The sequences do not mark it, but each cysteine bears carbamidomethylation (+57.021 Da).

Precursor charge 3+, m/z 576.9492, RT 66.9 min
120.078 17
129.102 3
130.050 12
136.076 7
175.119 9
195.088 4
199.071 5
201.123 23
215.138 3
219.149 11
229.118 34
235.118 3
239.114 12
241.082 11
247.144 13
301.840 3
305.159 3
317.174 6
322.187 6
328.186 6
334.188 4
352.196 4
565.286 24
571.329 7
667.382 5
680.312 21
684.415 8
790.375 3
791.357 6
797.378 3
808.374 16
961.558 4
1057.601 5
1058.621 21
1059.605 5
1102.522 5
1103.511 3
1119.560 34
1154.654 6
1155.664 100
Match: (+42.01)-SEITHPTIQDGWFR 99%
Molecular formula: C78H113N21O24
Explained intensity: 33%
Protein's organism: Sordaria macrospora
Observed mass: 1727.826 Da
Residues whose order the peaks leave open: E2-H5, P6-T7, I8-Q9, G11-W12
Matched peaks:
120.078 17 unassigned
129.102 3 unassigned
130.050 12 b1
136.076 7 unassigned
175.119 9 y1
195.088 4 unassigned
199.071 5 unassigned
201.123 23 unassigned
215.138 3 unassigned
219.149 11 unassigned
229.118 34 unassigned
235.118 3 unassigned
239.114 12 unassigned
241.082 11 b2-H2O
247.144 13 unassigned
301.840 3 unassigned
305.159 3 y2-NH3
317.174 6 unassigned
322.187 6 y2
328.186 6 unassigned
334.188 4 int. ITH-H2O
352.196 4 int. ITH
565.286 24 y4
571.329 7 unassigned
667.382 5 unassigned
680.312 21 y5
684.415 8 unassigned
790.375 3 b7-H2O
791.357 6 y6-NH3
797.378 3 unassigned
808.374 16 b7
961.558 4 unassigned
1057.601 5 unassigned
1058.621 21 unassigned
1059.605 5 unassigned
1102.522 5 y9-NH3
1103.511 3 unassigned
1119.560 34 y9
1154.654 6 unassigned
1155.664 100 unassigned

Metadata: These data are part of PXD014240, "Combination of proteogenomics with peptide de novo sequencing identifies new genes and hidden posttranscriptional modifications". The sample derives from Sordaria macrospora. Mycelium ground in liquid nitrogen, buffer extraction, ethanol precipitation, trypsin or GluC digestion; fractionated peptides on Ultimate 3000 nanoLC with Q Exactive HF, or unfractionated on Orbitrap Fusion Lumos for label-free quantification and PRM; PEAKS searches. Recorded for this sample: strain: R19027 (wild type); genotype: wild type; genome: PRJNA391581; material: mycelium; time: 7 days; medium: BMM liquid medium; method: trypsin digestion, pH 8. Digestion: trypsin.